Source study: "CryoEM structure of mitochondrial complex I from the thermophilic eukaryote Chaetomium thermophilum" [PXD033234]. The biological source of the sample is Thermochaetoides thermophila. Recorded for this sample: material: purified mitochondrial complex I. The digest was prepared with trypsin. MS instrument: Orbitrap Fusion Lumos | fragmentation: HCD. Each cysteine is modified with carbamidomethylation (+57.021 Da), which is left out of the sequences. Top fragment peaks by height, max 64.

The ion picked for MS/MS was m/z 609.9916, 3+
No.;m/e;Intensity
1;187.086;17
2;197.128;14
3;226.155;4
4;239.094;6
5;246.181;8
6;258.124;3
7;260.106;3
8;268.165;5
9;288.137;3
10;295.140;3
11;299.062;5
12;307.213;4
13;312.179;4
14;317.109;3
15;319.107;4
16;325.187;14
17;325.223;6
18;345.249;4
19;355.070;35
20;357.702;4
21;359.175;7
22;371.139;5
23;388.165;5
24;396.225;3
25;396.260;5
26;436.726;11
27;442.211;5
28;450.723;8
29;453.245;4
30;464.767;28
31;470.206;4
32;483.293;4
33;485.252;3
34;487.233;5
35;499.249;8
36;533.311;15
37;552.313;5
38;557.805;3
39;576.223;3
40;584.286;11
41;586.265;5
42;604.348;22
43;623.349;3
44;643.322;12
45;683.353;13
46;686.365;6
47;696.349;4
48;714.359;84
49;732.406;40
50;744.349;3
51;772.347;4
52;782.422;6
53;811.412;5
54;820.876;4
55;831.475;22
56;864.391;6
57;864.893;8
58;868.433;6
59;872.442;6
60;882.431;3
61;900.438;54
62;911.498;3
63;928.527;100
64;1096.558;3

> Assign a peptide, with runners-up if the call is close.
KPVASCAWPVQAGMVVK, 0.99

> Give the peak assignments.
197.13 is internal PV | 226.16 is b2 | 246.18 is y2 | 258.12 is internal AW | 260.11 is internal AGM | 268.17 is internal PVA | 288.14 is internal GMV | 307.21 is b3-H2O | 319.11 is internal ASC | 325.19 is internal PVQ | 325.22 is b3 | 345.25 is y3 | 359.18 is internal AGMV | 388.17 is internal QAGM | 396.23 is internal PVQA | 396.26 is b4 | 442.21 is b8-NH3 2+ | 450.72 is b8 2+ | 453.25 is internal PVQAG | 464.77 is y9 2+ | 483.29 is b5 | 499.25 is b9 2+ | 533.31 is y5 | 557.81 is y10 2+ | 584.29 is internal PVQAGM | 586.27 is internal PVASCA | 604.35 is y6 | 643.32 is b6 | 686.37 is a7 | 696.35 is b7-H2O | 714.36 is b7 | 732.41 is y7 | 831.48 is y8 | 872.44 is a8 | 882.43 is b8-H2O | 900.44 is b8 | 911.50 is y9-NH3 | 928.53 is y9 | 1096.56 is b10

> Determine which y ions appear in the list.
y2, y3, y5, y6, y7, y8, y9 and y10.

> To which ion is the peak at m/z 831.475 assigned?
m/z 831.475 corresponds to y8, i.e. the last 8 residues (VQAGMVVK), charge 1+.

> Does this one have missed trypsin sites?
It has none.

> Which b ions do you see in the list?
b2, b3, b4, b5, b6, b7, b8, b9 and b10.